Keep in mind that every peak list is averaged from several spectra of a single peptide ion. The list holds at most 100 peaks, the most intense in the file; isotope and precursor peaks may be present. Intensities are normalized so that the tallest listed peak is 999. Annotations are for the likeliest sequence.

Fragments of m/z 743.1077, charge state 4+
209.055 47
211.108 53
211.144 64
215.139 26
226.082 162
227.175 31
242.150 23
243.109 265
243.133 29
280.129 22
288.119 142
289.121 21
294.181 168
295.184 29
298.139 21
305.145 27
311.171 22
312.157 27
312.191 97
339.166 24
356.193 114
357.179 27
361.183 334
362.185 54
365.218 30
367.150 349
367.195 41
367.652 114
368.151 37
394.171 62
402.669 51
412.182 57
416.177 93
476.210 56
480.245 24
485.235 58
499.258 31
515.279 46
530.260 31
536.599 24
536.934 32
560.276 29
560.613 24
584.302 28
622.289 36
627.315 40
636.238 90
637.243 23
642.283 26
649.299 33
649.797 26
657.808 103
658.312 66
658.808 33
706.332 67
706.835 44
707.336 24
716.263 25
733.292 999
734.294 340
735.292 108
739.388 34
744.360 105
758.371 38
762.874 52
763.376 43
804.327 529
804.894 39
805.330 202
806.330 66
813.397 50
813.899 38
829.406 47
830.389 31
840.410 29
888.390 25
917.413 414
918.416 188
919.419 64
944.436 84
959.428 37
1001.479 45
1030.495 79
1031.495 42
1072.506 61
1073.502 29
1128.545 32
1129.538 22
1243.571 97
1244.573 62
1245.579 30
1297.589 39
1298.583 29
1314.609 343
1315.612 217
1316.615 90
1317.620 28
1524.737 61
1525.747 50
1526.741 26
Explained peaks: 361.183 -> y3; 476.210 -> y4; 636.238 -> y5; 733.292 -> y6; 367.150 -> y6++; 804.327 -> y7; 402.669 -> y7++; 917.413 -> y8; 1030.495 -> y9; 243.109 -> b2; 356.193 -> b3; 485.235 -> b4; 584.302 -> b5; 1128.545 -> b9; 1243.571 -> b10; 622.289 -> b10++; 1314.609 -> b11; 657.808 -> b11++; 706.332 -> b12++; 1524.737 -> b13; 762.874 -> b13++; 813.397 -> b14++; 716.263 -> y6-NH3; 226.082 -> b2-NH3; 339.166 -> b3-NH3; 1297.589 -> b11-NH3; 649.299 -> b11-NH3++; 804.894 -> b14-NH3++; 840.410 -> b15-NH3++; 211.144 -> int PI; 215.139 -> int IT; 227.175 -> int LL; 242.150 -> int QL; 243.133 -> int LE; 288.119 -> int TAD; 294.181 -> int PIT-H2O; 312.191 -> int PIT; 357.179 -> int DQL; 412.182 -> int QDAP; 416.177 -> int TADQ; 289.121 -> int TAD M+1; 295.184 -> int PIT-H2O M+1; 362.185 -> y3 M+1; 367.652 -> y6++ M+1; 368.151 -> y6++ M+2; 637.243 -> y5 M+1; 649.797 -> b11-NH3++ M+1; 658.312 -> b11++ M+1; 658.808 -> b11++ M+2; 706.835 -> b12++ M+1; 707.336 -> b12++ M+2; 734.294 -> y6 M+1; 735.292 -> y6 M+2; 763.376 -> b13++ M+1; 805.330 -> y7 M+1; 806.330 -> y7 M+2; 813.899 -> b14++ M+1; 918.416 -> y8 M+1; 919.419 -> y8 M+2; 1031.495 -> y9 M+1; 1129.538 -> b9 M+1; 1244.573 -> b10 M+1; 1245.579 -> b10 M+2; 1298.583 -> b11-NH3 M+1; 1315.612 -> b11 M+1; 1316.615 -> b11 M+2; 1317.620 -> b11 M+3; 1525.747 -> b13 M+1; 1526.741 -> b13 M+2
Best hit: NQLEVMREQDAPITADQLLAPC(cam)DGER
Certainty: very high
Mods: carbamidomethylation on C22
Elemental formula: C122H201N37O45S2
Theoretical neutral mass: 2968.4019 Da
Intensity explained: 86%
Backbone bonds with an ion: 17 of 25
Protein: Malate synthase A (aceB, P08997)
Location: 388-413
Residues the ladder does not order: N1-Q2, M6-Q9, A15-Q17, G24-R26

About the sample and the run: organism=Escherichia coli. The method of fragmentation was HCD.